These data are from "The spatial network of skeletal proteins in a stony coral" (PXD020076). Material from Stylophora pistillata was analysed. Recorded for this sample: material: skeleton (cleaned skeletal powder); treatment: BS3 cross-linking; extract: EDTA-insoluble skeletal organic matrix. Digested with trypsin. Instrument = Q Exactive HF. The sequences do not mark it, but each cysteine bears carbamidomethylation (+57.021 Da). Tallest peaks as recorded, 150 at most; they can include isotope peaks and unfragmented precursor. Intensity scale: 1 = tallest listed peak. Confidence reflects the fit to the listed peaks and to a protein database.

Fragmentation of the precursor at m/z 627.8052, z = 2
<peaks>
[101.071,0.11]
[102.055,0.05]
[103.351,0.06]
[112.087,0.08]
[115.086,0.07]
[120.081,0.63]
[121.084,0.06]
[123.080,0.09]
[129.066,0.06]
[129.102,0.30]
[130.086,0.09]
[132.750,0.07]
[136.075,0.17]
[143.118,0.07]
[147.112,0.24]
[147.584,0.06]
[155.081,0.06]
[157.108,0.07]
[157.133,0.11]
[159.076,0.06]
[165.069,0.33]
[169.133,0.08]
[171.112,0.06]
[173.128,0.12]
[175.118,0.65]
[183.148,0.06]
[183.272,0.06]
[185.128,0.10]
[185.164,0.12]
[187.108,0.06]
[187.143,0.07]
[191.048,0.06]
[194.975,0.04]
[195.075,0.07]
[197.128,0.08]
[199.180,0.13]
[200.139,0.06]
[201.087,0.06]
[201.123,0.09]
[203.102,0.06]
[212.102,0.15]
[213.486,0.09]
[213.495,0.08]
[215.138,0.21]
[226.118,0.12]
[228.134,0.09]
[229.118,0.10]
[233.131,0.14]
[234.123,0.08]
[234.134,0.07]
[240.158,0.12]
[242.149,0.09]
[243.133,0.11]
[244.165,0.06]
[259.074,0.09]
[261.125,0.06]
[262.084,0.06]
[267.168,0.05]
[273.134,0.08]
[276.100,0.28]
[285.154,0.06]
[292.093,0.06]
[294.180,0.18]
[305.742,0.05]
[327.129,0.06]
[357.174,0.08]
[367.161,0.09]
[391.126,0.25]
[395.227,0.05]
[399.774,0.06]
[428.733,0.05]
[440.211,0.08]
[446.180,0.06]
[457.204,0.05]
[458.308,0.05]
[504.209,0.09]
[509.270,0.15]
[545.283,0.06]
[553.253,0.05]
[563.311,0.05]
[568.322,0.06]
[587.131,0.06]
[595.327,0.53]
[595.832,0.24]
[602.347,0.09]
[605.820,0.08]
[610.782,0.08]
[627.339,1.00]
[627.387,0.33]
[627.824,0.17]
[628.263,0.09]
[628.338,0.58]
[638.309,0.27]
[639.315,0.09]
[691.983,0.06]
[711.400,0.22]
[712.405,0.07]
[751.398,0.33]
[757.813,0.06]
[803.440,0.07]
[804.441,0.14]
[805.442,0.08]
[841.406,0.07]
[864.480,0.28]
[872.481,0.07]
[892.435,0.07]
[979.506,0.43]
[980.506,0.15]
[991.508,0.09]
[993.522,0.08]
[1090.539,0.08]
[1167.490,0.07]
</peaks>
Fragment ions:
120.081 immonium F
979.506 y8
751.398 y6
129.102 y1-H2O
276.100 b2
864.480 y7
638.309 y5
391.126 b3
147.112 y1
294.180 y2
509.270 y4
212.102 b2-CH4SO
980.506 y8 iso1
101.071 immonium Q
130.086 y1-NH3
504.209 b4
639.315 y5 iso1
259.074 b2-NH3
1090.539 y9-NH3
357.174 internal QDL
440.211 b4-CH4SO
327.129 b3-CH4SO
545.283 y9-H2O^2
121.084 immonium F iso1
395.227 y3
102.055 immonium E
Proposed peptide: M[+15.9949]QDLLENTFK [0.99]
Formula: C54H87N13O19S | Precursor error: -0.3 ppm | Intensity explained: 32% | Protein: DNA double-strand break repair Rad50 ATPase (rad50, A0A2B4RUN1) | Taxon: Stylophora pistillata | Neutral mass: 1253.596 Da